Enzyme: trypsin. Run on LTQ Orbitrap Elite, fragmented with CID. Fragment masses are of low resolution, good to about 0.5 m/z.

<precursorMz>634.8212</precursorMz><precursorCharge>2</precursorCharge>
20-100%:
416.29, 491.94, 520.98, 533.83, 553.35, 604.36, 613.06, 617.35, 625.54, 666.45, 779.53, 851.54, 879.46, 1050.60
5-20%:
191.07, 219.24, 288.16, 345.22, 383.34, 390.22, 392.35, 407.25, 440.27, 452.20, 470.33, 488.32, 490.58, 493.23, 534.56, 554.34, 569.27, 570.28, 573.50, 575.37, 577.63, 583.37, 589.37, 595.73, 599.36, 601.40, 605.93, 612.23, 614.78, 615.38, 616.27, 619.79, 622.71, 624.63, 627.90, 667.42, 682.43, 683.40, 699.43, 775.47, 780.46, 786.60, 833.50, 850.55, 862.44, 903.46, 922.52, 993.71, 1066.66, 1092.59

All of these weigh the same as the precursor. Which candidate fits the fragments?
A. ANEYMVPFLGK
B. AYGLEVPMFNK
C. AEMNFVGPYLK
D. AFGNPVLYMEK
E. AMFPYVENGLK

D, sequence AFGNPVLYMEK. Matched fragment ions of the b and y series: 1 for A, 2 for B, 3 for C, 12 for D and 3 for E.

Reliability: 99%
Annotation:
a2: 191.07
b2: 219.24
b4: 390.22
y3: 407.25
y7^2: 440.27
b5-NH3: 470.33
y4-NH3: 553.35
y4-NH3+i: 554.34
b6-NH3: 569.27
y4: 570.28
y10^2: 599.36
precursor-H2O^2: 625.54
b7-NH3: 682.43
y5: 683.40
b7: 699.43
y7: 879.46
y9: 1050.60